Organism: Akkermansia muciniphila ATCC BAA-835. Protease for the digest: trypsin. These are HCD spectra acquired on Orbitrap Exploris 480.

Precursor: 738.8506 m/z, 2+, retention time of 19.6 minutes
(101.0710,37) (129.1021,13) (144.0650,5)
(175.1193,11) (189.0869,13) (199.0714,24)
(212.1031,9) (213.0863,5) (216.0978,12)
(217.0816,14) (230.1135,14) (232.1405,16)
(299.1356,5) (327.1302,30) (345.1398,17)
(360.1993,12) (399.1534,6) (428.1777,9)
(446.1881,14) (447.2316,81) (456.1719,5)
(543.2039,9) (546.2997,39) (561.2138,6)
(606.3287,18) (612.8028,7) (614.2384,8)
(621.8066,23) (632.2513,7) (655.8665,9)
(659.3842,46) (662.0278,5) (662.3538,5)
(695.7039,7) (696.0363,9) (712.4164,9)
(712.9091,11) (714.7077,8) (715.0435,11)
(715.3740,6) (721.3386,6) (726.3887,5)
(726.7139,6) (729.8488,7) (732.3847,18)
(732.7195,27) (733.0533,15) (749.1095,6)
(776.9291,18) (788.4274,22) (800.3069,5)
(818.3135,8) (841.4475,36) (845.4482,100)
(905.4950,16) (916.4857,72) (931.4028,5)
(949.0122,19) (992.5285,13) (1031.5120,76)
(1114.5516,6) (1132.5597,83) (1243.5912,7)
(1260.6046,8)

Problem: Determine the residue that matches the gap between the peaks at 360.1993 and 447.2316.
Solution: Spacing 87.0323 -> serine (S), residue mass 87.0320.

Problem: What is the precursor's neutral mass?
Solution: 1475.687 Da = 2 × (m/z − 1.00728).

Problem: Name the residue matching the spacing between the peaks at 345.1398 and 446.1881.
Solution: Gap 101.0483: threonine (T), residue mass 101.0477.

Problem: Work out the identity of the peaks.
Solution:
175.1193 y1
232.1405 y2
360.1993 y3
447.2316 y4
546.2997 y5
659.3842 y6
788.4274 y7
845.4482 y8
916.4857 y9
1031.5120 y10
1132.5597 y11
217.0816 b2
345.1398 b3
446.1881 b4
561.2138 b5
632.2513 b6
818.3135 b8
931.4028 b9
1114.5516 y11-H2O
1243.5912 y12-NH3
621.8066 y12-H2O^2
199.0714 b2-H2O
327.1302 b3-H2O
428.1777 b4-H2O
543.2039 b5-H2O
614.2384 b6-H2O
800.3069 b8-H2O
189.0869 a2
729.8488 precursor-H2O^2
212.1031 internal TQ-H2O
216.0978 internal SQ
230.1135 internal TQ
101.0710 imm(Q)

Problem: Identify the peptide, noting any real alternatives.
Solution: DTQTDAGELVSQGR
Confidence in the match: 0.99